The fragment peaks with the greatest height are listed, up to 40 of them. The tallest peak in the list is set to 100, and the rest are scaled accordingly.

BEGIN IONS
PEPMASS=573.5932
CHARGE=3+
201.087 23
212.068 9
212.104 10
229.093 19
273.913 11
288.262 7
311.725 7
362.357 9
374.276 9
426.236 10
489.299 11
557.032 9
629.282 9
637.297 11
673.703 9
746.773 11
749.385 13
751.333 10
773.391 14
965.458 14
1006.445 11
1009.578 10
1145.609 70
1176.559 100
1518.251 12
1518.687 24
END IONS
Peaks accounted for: 374.276 [y_3 +KVK], 489.299 [y_4 +D], 749.385 [y_6 +ME], 965.458 [y_8 +SE], 1176.559 [y_10 +PN], 1518.687 [y_13 +NNN], 201.087 [b_2 +AE], 637.297 [y_11-NH3++], 751.333 [y_13-NH3++], 212.104 [internal-NP], 229.093 [internal-NN]
Likeliest peptide: AENNNPNSEMEDKVK
How sure: fairly high, 90%
Modified residues: none; Formula: C68H111N21O29S; Precursor error: +0.0 ppm; Source protein: Protein SPA2 (SPA2, P23201); Residues: 280-294; Taxon: Saccharomyces cerevisiae; Observed mass: 1717.758 Da; Order not shown by the fragments: A1-E2, P6-N7, S8-E9, M10-E11, K13-K15

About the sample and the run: Sample source (organism): Saccharomyces cerevisiae. Sample details: material: affinity pull-down eluate. enzyme=trypsin. MS/MS acquired on Orbitrap Fusion Lumos. Multiply charged fragments may be listed at their singly charged m/z, since the data were charge-deconvoluted.